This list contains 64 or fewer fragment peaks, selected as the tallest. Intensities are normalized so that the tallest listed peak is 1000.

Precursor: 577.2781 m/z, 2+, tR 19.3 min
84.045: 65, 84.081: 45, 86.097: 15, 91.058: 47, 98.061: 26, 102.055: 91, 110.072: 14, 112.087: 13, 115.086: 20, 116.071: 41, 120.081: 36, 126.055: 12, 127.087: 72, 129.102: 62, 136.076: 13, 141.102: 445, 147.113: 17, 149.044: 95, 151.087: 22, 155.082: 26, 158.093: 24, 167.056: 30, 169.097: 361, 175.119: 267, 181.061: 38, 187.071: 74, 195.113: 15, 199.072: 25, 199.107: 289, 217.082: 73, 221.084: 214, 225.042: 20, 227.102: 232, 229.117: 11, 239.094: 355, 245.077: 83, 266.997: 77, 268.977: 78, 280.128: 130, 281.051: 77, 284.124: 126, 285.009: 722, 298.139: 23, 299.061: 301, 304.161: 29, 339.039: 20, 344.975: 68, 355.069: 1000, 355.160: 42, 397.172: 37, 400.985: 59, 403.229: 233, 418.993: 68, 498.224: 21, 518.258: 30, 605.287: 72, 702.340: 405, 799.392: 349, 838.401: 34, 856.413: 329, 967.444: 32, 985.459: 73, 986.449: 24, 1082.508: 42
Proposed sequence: APEGPPSDVER (confidence 99%)
Theoretical neutral mass: 1152.5411 Da | Precursor mass error: +0.5 ppm | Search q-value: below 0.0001 | From protein: Sulfite reductase [NADPH] hemoprotein beta-component (cysI, A0A0B6AFN7) | Residues: 8-18 | Organism: Priestia megaterium | Neutral mass: 1152.542 Da | Order taken from the database: none
Annotation:
y1 175.119
y2 304.161
y3 403.229
y4 518.258
y5 605.287
y6 702.340
y7 799.392
y8 856.413
y9 985.459
y10 1082.508
b2 169.097
b3 298.139
b4 355.160
y1-NH3 158.093
y8-H2O 838.401
y9-H2O 967.444
b2-H2O 151.087
b3-H2O 280.128
a2 141.102
internal PEG 284.124
internal PPSD 397.172
imm. E-H2O 84.045
imm. E 102.055
imm. R-NH3 112.087

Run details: The biological material was derived from Priestia megaterium NBRC 15308 = ATCC 14581. Proteomic analysis of Priestia megaterium cells on a Q Exactive mass spectrometer. Experimental condition: strain: NBRC 15308 (ATCC 14581). For digestion, trypsin was used. Acquired on Q Exactive.